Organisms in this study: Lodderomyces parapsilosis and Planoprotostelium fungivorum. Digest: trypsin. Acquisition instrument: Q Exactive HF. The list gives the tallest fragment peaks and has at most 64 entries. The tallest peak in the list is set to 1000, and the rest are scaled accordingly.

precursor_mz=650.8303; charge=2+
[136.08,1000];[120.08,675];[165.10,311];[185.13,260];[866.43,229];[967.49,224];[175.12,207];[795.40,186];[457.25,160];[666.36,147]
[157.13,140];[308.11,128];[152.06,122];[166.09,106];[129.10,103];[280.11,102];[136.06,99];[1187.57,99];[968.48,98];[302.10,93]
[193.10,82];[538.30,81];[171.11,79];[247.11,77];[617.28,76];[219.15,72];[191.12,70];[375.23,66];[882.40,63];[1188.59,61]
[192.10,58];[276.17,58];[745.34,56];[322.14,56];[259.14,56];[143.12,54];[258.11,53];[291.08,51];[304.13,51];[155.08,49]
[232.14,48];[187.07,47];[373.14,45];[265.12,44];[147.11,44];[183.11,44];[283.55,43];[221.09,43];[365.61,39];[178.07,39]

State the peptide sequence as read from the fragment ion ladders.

Charge 2+ and m/z 650.8303 put the neutral mass of the precursor at 1299.646 Da.

The y ions, taken from the C-terminus, build up from water plus a proton (19.018):
y1 175.12: +156.10 = R
y2 276.17: +101.05 = T
y3 375.23: +99.06 = V
y4 538.30: +163.07 = Y
y5 666.36: +128.06 = Q
y6 795.40: +129.04 = E
y7 866.43: +71.03 = A
y8 967.49: +101.06 = T
y10 1187.57: +220.08 = possibly G + Y
How far from the last y ion to MH+? 113.08 = L/I

Partial sequence: L[gap 220.08]TAEQYVTR. L is written for L/I.

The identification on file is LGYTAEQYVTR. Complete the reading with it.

220.08 = GY (calculated 220.085)
The peptide's calculated mass is 1299.646 Da.

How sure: confident, 99%
Peak assignments: 136.08 imm Y, 143.12 a2, 171.11 b2, 175.12 y1, 193.10 GY-CO internal, 221.09 GY internal, 247.11 YT-H2O internal, 258.11 EQ internal, 259.14 y2-NH3, 265.12 YT internal, 276.17 y2, 304.13 GYT-H2O internal, 322.14 GYT internal, 375.23 y3, 538.30 y4, 666.36 y5, 795.40 y6, 866.43 y7, 967.49 y8, 1187.57 y10